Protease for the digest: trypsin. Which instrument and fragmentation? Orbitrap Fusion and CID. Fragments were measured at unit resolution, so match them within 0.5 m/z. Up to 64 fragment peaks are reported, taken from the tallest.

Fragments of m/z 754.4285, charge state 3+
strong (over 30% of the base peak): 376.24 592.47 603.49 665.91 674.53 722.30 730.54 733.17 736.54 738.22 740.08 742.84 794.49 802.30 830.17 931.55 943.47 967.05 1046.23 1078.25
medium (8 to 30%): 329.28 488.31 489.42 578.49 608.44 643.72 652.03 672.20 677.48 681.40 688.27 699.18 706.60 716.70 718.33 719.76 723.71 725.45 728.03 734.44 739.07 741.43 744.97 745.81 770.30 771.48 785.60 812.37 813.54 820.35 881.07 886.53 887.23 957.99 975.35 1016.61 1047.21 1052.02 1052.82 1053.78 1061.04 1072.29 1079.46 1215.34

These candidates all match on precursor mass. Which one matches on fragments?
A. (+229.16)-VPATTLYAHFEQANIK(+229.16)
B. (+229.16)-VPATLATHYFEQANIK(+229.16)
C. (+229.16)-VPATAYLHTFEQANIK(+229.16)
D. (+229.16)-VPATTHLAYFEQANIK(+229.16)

Pick A, (+229.16)-VPATTLYAHFEQANIK(+229.16). Matching the b and y ions to the spectrum gives 24 for A, 17 for B, 16 for C and 17 for D.

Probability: 0.99
Peak annotations: b1 at 329.28, y1 at 376.24, y2 at 489.42, b9^2 at 592.47, y3 at 603.49, y8^2 at 608.44, y9^2 at 643.72, b10^2 at 665.91, y4 at 674.53, b5-H2O at 681.40, y10^2 at 725.45, b11^2 at 730.54, b12^2 at 794.49, y5 at 802.30, b6 at 812.37, b6 13C at 813.54, b13^2 at 830.17, b14^2 at 887.23, y6 at 931.55, b15^2 at 943.47, y15^2 at 967.05, b7 at 975.35